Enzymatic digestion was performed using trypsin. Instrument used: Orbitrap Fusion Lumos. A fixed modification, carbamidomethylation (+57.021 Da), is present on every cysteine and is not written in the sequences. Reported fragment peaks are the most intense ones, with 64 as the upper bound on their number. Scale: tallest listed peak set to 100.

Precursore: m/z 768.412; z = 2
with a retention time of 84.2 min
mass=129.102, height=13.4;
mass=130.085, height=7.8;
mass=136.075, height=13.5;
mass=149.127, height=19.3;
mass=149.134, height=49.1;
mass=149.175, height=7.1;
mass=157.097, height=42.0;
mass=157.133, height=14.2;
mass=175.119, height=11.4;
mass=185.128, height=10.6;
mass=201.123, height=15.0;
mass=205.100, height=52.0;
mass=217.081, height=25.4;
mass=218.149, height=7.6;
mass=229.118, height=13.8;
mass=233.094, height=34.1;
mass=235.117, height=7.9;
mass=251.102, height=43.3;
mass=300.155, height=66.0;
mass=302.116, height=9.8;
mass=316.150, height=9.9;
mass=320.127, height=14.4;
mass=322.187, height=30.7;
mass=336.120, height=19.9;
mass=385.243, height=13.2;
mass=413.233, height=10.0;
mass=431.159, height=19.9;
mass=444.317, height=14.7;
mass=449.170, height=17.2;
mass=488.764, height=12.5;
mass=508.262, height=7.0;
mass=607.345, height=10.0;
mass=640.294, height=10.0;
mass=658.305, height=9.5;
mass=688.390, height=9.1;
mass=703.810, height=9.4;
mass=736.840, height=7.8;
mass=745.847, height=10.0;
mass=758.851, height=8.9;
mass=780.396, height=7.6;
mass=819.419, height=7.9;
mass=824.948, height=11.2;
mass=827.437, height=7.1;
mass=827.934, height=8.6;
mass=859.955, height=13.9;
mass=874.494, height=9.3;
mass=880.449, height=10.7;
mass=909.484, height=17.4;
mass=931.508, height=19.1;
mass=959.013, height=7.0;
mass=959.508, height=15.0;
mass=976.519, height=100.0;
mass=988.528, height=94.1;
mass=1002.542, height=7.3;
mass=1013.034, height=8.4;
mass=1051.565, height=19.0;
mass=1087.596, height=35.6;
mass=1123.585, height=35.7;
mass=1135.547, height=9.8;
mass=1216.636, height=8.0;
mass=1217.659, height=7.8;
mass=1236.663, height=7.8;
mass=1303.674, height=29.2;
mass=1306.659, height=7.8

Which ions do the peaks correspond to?
175.119 -> y1 +R, 322.187 -> y2 +F, 780.396 -> y6, 976.519 -> y8 +PV, 488.764 -> y8++, 1123.585 -> y9 +F, 1236.663 -> y10 +I, 185.128 -> b2 +AI, 300.155 -> b3 +D, 413.233 -> b4 +I, 157.133 -> a2, 385.243 -> a4

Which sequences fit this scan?
AIDIFPVTNKDFR (confident, 99%)

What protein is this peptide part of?
Inactive C-alpha-formylglycine-generating enzyme 2 (SUMF2, Q8NBJ7), residues 63 to 75.